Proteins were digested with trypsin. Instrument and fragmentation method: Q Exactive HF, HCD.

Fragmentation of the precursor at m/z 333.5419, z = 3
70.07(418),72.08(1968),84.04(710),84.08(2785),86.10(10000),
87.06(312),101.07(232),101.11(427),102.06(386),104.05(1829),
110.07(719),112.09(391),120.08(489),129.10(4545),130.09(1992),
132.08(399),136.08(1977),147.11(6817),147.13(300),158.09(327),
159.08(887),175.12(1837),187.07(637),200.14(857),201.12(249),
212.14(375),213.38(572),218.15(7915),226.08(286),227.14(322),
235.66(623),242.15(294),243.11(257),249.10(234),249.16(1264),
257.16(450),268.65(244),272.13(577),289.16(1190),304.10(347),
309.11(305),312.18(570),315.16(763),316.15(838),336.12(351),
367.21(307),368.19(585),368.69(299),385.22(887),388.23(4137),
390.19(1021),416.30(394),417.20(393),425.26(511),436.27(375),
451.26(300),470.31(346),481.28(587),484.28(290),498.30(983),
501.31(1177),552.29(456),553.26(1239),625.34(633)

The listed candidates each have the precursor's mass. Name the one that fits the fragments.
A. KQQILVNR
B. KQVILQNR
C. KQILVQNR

A, KQQILVNR. The counts of b and y ions that match are 7 for A, 3 for B and 3 for C.

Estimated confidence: confident, 99%
Interpreted peaks:
ion	m/z
immonium V	72.08
immonium Q-17	84.04
immonium K-17	84.08
immonium L/I	86.10
immonium N	87.06
immonium Q	101.07
a1	101.11
immonium R-17	112.09
b2-18^2	120.08
y1-17	158.09
y1	175.12
b2	257.16
y2-17	272.13
y2	289.16
b3-18	367.21
b3-17	368.19
b3	385.22
y3	388.23
a4	470.31
b4-17	481.28
y4-17	484.28
b4	498.30
y4	501.31